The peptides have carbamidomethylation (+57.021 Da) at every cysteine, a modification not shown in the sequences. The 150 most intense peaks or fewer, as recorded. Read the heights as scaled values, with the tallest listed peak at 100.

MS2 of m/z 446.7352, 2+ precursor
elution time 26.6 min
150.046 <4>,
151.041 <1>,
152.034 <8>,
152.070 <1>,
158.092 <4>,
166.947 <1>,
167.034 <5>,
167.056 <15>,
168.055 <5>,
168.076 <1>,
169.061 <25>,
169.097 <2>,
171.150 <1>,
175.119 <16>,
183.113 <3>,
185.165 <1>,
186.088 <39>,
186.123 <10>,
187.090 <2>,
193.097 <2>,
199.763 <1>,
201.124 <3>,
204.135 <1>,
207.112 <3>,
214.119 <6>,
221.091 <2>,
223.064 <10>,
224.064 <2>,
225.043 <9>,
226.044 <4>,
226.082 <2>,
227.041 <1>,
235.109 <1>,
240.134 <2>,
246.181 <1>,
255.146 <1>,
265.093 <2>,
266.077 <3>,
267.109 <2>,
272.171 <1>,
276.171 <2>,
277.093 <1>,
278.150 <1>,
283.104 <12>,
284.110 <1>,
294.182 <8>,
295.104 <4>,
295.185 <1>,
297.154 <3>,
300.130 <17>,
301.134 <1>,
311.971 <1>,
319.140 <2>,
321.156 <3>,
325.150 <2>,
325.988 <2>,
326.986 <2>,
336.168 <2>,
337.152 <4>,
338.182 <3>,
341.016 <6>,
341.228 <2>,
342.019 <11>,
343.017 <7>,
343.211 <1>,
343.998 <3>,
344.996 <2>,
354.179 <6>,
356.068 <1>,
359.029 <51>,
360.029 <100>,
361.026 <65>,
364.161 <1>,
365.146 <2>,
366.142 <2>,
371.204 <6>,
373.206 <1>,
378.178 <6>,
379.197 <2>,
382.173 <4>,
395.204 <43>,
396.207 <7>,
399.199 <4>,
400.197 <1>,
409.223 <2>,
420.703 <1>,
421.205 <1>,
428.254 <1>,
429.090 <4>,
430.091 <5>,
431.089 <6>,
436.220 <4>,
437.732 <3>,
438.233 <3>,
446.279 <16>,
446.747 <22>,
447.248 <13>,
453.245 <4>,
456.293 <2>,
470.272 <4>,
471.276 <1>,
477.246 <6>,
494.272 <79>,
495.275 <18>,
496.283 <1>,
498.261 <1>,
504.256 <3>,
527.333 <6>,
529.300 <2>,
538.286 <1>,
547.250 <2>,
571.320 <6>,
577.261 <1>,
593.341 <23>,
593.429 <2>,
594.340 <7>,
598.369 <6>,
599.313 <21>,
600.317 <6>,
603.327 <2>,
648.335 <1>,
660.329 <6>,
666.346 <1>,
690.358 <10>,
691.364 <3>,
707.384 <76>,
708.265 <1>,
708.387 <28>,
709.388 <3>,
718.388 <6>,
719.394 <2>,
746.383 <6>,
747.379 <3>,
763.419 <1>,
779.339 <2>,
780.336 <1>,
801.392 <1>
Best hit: GQNVVGYR
Certainty: 0.99
Calculated monoisotopic mass: 891.4563 Da | Precursor error: -0.5 ppm | Bond coverage: 6 of 7 | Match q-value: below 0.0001 | Order not shown by the fragments: G1-Q2
Peaks accounted for: a2 at 158.09, b2-H2O at 168.08, b2-NH3 at 169.06, y1 at 175.12, b2 at 186.09, internal NV-CO at 186.12, b2 isotope at 187.09, internal GY-CO at 193.10, internal NV at 214.12, internal GY at 221.09, b3-NH3 at 283.10, b3 at 300.13, b3 isotope at 301.13, y2-NH3 at 321.16, y2 at 338.18, a4 at 371.20, y3-NH3 at 378.18, b4-NH3 at 382.17, y3 at 395.20, y3 isotope at 396.21, b4 at 399.20, precursor-H2O++ at 437.73, precursor-H2O++ isotope at 438.23, y4-NH3 at 477.25, y4 at 494.27, y4 isotope at 495.28, y4 2nd isotope at 496.28, y5 at 593.34, y5 isotope at 594.34, y6-NH3 at 690.36, y6-NH3 isotope at 691.36, y6 at 707.38, y6 isotope at 708.39, y6 2nd isotope at 709.39

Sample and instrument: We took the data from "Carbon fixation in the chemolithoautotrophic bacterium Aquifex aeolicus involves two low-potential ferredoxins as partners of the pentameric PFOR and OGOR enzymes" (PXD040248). Organism(s): Aquifex aeolicus. Experimental condition: strain: VF5; material: cells; medium: SME mineral medium with thiosulfate under H2/CO2; time: late exponential phase; extract: total protein extract (5% SDS), S-Trap digestion. Protease: trypsin. For these measurements the instrument was Q Exactive and fragmentation was done by HCD.